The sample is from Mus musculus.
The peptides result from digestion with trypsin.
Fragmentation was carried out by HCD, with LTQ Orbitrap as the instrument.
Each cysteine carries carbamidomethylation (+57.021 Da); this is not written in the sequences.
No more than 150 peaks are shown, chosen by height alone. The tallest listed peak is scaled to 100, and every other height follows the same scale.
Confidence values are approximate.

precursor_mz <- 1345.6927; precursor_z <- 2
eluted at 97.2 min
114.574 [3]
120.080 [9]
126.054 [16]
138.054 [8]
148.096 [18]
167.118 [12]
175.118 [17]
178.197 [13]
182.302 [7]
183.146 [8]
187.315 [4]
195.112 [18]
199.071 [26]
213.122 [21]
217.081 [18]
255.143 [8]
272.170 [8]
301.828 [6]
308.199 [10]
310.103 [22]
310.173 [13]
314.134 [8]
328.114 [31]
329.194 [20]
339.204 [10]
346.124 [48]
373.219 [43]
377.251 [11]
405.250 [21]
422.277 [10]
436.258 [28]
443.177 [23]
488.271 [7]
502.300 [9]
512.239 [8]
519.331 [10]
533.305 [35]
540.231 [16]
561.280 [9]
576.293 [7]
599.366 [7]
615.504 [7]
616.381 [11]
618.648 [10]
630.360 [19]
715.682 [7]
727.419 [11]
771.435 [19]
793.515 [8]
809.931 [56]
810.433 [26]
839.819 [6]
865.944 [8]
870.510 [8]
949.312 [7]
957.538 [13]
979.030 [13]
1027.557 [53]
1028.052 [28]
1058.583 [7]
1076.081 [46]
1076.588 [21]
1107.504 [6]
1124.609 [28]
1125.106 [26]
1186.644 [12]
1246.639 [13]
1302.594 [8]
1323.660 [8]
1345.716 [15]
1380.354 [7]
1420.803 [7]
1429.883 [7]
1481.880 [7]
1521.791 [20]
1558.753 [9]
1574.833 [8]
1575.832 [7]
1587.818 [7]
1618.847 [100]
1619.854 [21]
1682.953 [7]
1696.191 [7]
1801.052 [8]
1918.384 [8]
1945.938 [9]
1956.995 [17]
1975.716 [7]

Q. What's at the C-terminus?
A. The residue is arginine (R).

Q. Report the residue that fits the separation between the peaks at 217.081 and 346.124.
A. Delta = 129.043; match: glutamate (E) (residue mass 129.043).

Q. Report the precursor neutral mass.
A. The neutral mass is 2689.371 Da, from (m/z − 1.00728) × 2.

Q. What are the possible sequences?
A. [Acetyl]-SSEPPPPPLQPPTHQTSVGLLDTPR (99%)

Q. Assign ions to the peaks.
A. y15 = 1618.85, y15^2 = 809.93, y19^2 = 1027.56, b3 = 346.12, y20^2 = 1076.08, y3 = 373.22, int PPPLQ = 533.31, b3-H2O = 328.11, int PPLQ = 436.26, y19^2+i = 1028.05, y21^2 = 1124.61, y15^2+i = 810.43, b2-H2O = 199.07, y21^2+i = 1125.11, b4 = 443.18, y15+i = 1619.85, int PPPL = 405.25, y20^2+i = 1076.59, y14 = 1521.79, int PPPPLQ = 630.36, y7 = 771.44, int PP = 195.11, b2 = 217.08, y1 = 175.12, b5 = 540.23, y9 = 957.54, y18^2 = 979.03, int PP-CO = 167.12, y11 = 1186.64, int PLQ = 339.20, int PPL = 308.20, int PPTHQ = 561.28, int PPPPL = 502.30, int SEP = 314.13, y8 = 870.51, y2-NH3 = 255.14, y2 = 272.17, y10 = 1058.58

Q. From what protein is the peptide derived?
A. Calcium-regulated heat stable protein 1 (Carhsp1, Q9CR86), residues 2 to 26.

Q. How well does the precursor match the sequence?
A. The error is -0.1 ppm, given a calculated m/z of 1345.6928.

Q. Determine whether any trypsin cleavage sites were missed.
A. Zero missed sites.

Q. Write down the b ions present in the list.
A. b2, b3, b4 and b5.